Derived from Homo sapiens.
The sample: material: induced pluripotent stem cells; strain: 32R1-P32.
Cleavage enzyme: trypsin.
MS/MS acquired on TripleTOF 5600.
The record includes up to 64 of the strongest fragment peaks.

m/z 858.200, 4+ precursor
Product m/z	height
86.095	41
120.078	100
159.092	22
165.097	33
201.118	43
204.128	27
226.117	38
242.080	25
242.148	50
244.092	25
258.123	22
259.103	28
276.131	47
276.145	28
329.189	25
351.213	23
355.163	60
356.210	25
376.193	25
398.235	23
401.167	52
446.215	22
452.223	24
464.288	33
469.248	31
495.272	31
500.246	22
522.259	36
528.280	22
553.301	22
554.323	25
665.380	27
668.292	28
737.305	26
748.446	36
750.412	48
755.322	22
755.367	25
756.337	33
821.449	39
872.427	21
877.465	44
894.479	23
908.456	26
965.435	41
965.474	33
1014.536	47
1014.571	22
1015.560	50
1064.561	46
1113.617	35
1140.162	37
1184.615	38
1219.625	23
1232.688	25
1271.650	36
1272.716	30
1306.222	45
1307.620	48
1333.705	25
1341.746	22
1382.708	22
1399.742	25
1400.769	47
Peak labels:
  522.259 y4
  748.446 y6 +LL
  877.465 y7 +E
  1014.536 y8 +H
  1113.617 y9 +V
  1271.650 y11 +SA
  1399.742 y12 +Q
  401.167 b4
  755.322 b7 +PQE
  965.474 b9 +PL
  1307.620 b12 +VQD
  376.193 y3-NH3
  1382.708 y12-NH3
  737.305 b7-H2O
  355.163 int(EPQ)
  553.301 int(PLVQD)
  668.292 int(PSEPQE)
  86.095 imm(L/I)
  120.078 imm(F)
Proposed sequence: SPSEPQEPLVQDLQAAVAAVQSAVHELLEFAR (0.90)
Elemental formula: C151H241N41O50
Bond coverage: 11 of 31
Protein match: Breast cancer anti-estrogen resistance protein 1 (BCAR1, P56945)
Precursor neutral mass: 3428.771 Da
Order not shown by the fragments: S1-E4, P5-E7, P8-L9, V10-D12, L13-V20, S22-A23, E29-R32